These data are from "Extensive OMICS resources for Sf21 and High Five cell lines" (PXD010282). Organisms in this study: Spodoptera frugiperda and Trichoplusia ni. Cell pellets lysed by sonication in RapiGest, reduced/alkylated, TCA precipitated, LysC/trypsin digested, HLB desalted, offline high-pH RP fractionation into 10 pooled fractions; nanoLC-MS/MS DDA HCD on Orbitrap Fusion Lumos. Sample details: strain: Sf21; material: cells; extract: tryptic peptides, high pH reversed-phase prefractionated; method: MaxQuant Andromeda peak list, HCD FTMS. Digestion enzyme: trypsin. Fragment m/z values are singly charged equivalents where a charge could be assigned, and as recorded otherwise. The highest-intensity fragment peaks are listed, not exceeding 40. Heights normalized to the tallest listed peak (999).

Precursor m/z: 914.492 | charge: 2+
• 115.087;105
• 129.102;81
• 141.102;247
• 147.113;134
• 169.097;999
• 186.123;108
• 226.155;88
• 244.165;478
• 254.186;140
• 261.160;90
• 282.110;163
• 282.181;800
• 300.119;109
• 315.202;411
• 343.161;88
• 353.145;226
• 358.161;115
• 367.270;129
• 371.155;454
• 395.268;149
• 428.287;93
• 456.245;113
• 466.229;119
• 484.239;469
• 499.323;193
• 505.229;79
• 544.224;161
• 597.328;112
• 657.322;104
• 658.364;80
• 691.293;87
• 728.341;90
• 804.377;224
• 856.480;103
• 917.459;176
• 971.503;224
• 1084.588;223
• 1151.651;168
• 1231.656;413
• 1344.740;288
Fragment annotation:
m/z 147.113: y1 +K
m/z 244.165: y2 +P
m/z 315.202: y3 +A
m/z 428.287: y4 +I
m/z 499.323: y5 +A
m/z 856.480: y8 +ELD
m/z 971.503: y9 +D
m/z 1084.588: y10 +I
m/z 1231.656: y11 +F
m/z 1344.740: y12 +I
m/z 300.119: b3 +N(deam)SP
m/z 371.155: b4 +A
m/z 484.239: b5 +I
m/z 597.328: b6 +I
m/z 129.102: y1-H2O
m/z 226.155: y2-H2O
m/z 282.110: b3-H2O
m/z 353.145: b4-H2O
m/z 466.229: b5-H2O
m/z 343.161: a4
m/z 456.245: a5
m/z 141.102: PA-CO internal
m/z 169.097: PA internal
m/z 261.160: IF internal
m/z 282.181: PAI internal
m/z 358.161: IDE internal
m/z 395.268: PAII internal
m/z 505.229: FIDE internal
Interpretation: N(deam)SPAIIFIDELDAIAPK
Certainty: 98%
Intensity explained: 82%; Backbone bonds with an ion: 12 of 16; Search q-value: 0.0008; Observed mass: 1826.969 Da